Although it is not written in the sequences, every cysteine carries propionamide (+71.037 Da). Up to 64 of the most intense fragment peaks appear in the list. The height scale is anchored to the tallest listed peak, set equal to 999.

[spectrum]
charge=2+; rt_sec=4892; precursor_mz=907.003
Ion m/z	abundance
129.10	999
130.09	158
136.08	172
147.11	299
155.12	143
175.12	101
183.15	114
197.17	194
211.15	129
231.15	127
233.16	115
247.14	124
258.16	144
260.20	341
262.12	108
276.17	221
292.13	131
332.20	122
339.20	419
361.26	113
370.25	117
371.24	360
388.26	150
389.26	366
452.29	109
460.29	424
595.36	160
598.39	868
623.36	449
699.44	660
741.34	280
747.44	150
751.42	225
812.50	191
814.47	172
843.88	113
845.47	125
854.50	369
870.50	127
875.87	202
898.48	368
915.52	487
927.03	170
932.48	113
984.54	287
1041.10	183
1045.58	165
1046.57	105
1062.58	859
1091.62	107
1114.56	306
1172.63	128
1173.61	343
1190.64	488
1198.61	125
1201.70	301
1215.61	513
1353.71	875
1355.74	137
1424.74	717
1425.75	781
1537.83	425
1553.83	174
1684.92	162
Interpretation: KFIAYQFTDTPLQIK
Match probability: 99%
Lower-ranked matches: -
Modifications: none
Monoisotopic mass: 1811.9822 Da
Share of listed intensity explained: 73%
Cleavages seen: 12 of 14
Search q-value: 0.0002
From protein: Transcription elongation factor SPT5 (SUPT5H, O00267)
Organism: Homo sapiens
Precursor neutral mass: 1811.991 Da
Residues the ladder does not order: K1-F2, P11-L12
Fragment matches:
y1-H2O 129.10
y11 1353.71
y5 598.39
y9 1062.58
b12 1425.75
y12 1424.74
y6 699.44
b10 1215.61
y10 1190.64
y8 915.52
b5 623.36
y13 1537.83
b4 460.29
int. PLQ 339.20
b7 898.48
b3 389.26
y10-NH3 1173.61
y2 260.20
b9 1114.56
y1 147.11
b6 751.42
b2 276.17
y7 814.47
immonium Y 136.08
a5 595.36
y1-NH3 130.09
y3 388.26
b2-H2O 258.16
int. YQ 292.13
int. PL 211.15
y10-H2O 1172.63
int. FIA 332.20
y3-H2O 370.25
int. PL-CO 183.15
a3 361.26

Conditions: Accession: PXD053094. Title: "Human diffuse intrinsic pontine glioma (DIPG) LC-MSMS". Sample from Homo sapiens. The digesting enzyme was trypsin. Precursors were fragmented using HCD; instrument: Q Exactive HF.